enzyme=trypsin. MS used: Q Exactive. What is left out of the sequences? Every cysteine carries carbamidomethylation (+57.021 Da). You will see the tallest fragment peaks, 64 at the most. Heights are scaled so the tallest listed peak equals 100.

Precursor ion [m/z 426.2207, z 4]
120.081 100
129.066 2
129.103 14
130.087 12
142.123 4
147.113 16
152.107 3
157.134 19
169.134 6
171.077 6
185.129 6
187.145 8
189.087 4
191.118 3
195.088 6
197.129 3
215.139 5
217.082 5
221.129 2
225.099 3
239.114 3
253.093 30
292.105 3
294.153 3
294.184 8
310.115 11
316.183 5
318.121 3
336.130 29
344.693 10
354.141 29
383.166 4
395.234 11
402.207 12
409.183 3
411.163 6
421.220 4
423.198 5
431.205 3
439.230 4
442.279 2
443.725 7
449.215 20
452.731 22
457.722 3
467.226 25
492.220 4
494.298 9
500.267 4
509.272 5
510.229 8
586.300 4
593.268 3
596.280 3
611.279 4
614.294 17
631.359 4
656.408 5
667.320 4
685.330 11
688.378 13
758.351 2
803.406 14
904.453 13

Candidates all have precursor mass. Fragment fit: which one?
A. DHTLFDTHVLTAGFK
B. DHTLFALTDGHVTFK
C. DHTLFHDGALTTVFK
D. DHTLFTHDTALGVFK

Best fit: B
Matched b and y ions stand at 6 for A, 18 for B, 8 for C and 7 for D.

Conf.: 0.99
What each peak is: 147.11 (y1); 294.18 (y2); 395.23 (y3); 494.30 (y4); 631.36 (y5); 316.18 (y5²⁺); 688.38 (y6); 344.69 (y6²⁺); 803.41 (y7); 402.21 (y7²⁺); 904.45 (y8); 452.73 (y8²⁺); 509.27 (y9²⁺); 253.09 (b2); 354.14 (b3); 467.23 (b4); 614.29 (b5); 685.33 (b6); 129.10 (y1-H2O); 130.09 (y1-NH3); 443.73 (y8-H2O²⁺); 500.27 (y9-H2O²⁺); 336.13 (b3-H2O); 449.22 (b4-H2O); 596.28 (b5-H2O); 667.32 (b6-H2O); 225.10 (a2); 439.23 (a4); 586.30 (a5); 157.13 (int(AL-CO)); 185.13 (int(AL)); 187.15 (int(TL-CO)); 189.09 (int(TD-CO)); 195.09 (int(GH)); 197.13 (int(TL-H2O)); 215.14 (int(TL)); 217.08 (int(TD)); 239.11 (int(HT)); 310.12 (int(DGH)); 409.18 (int(DGHV)); 411.16 (int(TDGH)); 120.08 (immonium F)